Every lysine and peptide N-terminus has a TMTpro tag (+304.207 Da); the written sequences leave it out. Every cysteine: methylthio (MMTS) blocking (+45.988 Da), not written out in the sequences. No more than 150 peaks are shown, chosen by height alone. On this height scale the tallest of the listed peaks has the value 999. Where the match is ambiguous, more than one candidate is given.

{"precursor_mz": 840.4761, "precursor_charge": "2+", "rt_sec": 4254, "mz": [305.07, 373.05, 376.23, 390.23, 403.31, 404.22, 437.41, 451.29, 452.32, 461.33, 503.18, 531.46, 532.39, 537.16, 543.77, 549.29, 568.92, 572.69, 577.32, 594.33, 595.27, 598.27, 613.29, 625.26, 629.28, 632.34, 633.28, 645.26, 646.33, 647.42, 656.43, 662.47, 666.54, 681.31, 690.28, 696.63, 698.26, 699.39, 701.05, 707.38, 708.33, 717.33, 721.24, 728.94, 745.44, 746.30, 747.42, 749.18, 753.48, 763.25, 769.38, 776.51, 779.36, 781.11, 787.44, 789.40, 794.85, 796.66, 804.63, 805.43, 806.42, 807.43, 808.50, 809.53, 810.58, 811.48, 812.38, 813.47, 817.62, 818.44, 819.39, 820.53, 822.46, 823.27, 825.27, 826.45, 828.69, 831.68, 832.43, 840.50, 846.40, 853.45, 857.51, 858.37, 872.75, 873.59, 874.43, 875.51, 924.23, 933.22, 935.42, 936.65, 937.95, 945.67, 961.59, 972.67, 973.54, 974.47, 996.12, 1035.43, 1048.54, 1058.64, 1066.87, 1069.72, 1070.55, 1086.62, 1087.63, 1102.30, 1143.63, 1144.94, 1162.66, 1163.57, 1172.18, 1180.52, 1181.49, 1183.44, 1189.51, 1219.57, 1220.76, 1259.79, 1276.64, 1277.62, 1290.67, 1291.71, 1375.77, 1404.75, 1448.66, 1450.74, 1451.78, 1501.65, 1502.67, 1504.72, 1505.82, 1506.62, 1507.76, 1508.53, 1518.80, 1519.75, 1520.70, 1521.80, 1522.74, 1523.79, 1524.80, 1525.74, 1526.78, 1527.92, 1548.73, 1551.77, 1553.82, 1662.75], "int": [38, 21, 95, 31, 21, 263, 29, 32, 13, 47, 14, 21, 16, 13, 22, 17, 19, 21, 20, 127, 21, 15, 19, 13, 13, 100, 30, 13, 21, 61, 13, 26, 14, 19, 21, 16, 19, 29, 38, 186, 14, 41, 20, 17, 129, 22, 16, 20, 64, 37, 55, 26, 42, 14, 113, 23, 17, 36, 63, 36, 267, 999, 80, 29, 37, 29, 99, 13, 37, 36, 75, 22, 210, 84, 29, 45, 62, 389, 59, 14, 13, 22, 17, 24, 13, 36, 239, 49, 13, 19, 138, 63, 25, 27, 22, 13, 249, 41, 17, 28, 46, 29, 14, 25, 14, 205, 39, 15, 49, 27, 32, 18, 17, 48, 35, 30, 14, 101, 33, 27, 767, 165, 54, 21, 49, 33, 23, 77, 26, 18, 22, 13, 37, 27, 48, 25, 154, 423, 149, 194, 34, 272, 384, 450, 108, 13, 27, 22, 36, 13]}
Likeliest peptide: VGGNIEVLGFNTR
Est. probability: 0.99
Molecular formula: C68[13C]7H123N19[15N]2O22
Theoretical neutral mass: 1678.9327 Da
Precursor error: +2.9 ppm
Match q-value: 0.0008
Neutral mass: 1678.938 Da
Explained peaks: 376.23 -> a1+ | 390.23 -> y3+ | 404.22 -> b1+ | 461.33 -> b2+ | 594.33 -> y5+ | 595.27 -> y5+ iso1 | 632.34 -> b4+ | 633.28 -> b4+ iso1 | 690.28 -> y6-NH3+ | 707.38 -> y6+ | 708.33 -> y6+ iso1 | 745.44 -> b5+ | 746.30 -> b5+ iso1 | 789.40 -> y7-NH3+ | 806.42 -> y7+ | 831.68 -> precursor-H2O++ | 874.43 -> b6+ | 875.51 -> b6+ iso1 | 935.42 -> y8+ | 973.54 -> b7+ | 974.47 -> b7+ iso1 | 1048.54 -> y9+ | 1058.64 -> a8+ | 1086.62 -> b8+ | 1087.63 -> b8+ iso1 | 1143.63 -> b9+ | 1162.66 -> y10+ | 1163.57 -> y10+ iso1 | 1219.57 -> y11+ | 1220.76 -> y11+ iso1 | 1276.64 -> y12+ | 1277.62 -> y12+ iso1 | 1290.67 -> b10+ | 1291.71 -> b10+ iso1 | 1404.75 -> b11+ | 1505.82 -> b12+ | 1506.62 -> b12+ iso1

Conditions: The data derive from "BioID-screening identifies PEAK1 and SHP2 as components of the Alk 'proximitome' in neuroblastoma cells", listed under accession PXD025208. The sample material stems from Homo sapiens. Experimental condition: strain: neuroblastoma cell line expressing inducible ALK-BirA*; material: cells; extract: streptavidin pull-down of biotinylated proteins. Digested with trypsin. The peptide ions were fragmented by CID; the mass spectrometer was Orbitrap Fusion Lumos. Fragments were measured at unit resolution, so match them within 0.5 m/z.